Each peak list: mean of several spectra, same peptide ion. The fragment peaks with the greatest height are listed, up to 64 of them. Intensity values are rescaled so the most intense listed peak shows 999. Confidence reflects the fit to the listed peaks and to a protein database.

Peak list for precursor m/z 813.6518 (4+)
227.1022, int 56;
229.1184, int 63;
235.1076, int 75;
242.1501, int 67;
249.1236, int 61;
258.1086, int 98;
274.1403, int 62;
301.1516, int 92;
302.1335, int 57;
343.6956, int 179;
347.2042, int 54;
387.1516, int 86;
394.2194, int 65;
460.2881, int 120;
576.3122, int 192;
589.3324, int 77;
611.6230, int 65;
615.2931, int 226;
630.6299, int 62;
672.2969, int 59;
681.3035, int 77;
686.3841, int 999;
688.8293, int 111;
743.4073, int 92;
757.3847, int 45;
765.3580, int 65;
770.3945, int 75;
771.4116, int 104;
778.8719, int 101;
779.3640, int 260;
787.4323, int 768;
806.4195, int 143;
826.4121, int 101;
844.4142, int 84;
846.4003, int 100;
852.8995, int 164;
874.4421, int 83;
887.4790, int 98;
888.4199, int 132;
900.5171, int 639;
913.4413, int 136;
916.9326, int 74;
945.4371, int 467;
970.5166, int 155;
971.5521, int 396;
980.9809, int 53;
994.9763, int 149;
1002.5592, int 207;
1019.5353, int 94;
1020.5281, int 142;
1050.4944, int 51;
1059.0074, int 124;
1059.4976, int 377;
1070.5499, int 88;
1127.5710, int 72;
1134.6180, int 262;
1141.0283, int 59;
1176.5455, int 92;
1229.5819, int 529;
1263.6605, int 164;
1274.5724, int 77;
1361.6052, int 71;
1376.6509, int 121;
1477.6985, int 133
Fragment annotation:
227.1022: int(PE)
229.1184: int(VE)
235.1076: int(YA)
274.1403: a3+
301.1516: int(GKN[Deamidated])
302.1335: b3+
343.6956: y6++
347.2042: y3+
394.2194: y7++
460.2881: y4+
589.3324: y5+
611.6230: b18+++
630.6299: b19+++
672.2969: b13-H2O++
681.3035: b13++
686.3841: y6+
779.3640: b15++
787.4323: y7+
852.8995: b16++
888.4199: b17++
900.5171: y8+
916.9326: b18++
945.4371: b19++
971.5521: y9+
994.9763: b20++
1050.4944: b21-H2O++
1059.4976: b21++
1134.6180: y10+
1141.0283: b22++
1176.5455: b23++
1263.6605: y11+
1274.5724: b12+
1361.6052: b13+
Candidate peptides:
1) SN[Deamidated]VYGKN[Deamidated]HDTGVSPVFAGGVEYAITPEIATR, 0.99
Molecular formula: C144H219N37O49 | Calculated monoisotopic mass: 3250.5782 Da | Share of listed intensity explained: 63% | Bonds covered: 17 of 30 | Species: Escherichia coli

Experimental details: The sample was obtained from Escherichia coli. Fragmentation by HCD.